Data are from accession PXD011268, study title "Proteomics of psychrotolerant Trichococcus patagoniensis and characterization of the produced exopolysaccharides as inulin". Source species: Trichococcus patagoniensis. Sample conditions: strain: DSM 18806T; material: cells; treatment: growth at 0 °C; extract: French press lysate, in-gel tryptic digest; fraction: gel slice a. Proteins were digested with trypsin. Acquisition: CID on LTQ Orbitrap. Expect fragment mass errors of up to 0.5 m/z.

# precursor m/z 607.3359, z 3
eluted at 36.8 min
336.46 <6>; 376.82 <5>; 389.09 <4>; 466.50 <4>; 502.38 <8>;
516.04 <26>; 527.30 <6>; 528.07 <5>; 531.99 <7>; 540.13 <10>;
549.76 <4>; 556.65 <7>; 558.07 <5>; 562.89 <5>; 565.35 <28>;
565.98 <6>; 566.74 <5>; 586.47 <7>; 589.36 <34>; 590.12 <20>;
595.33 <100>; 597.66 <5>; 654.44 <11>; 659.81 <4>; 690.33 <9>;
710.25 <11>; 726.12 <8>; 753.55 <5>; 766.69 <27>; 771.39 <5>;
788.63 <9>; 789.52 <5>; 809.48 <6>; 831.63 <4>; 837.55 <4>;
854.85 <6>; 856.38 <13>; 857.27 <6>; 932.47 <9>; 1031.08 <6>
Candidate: VKDEPYEAVVSTTLLR [0.90]
PTMs: none | Molecular formula: C81H134N20O27 | Species: Trichococcus patagoniensis | Stretches of unproven order: V1-A8, S11-T12, L15-R16
Identified fragments:
| m/z | ion |
|---|---|
| 502.38 | y4 |
| 516.04 | b9++ |
| 565.98 | b10++ |
| 659.81 | b12++ |
| 690.33 | y6 |
| 710.25 | b13++ |
| 766.69 | b14++ |
| 771.39 | y7-H2O |
| 932.47 | b8 |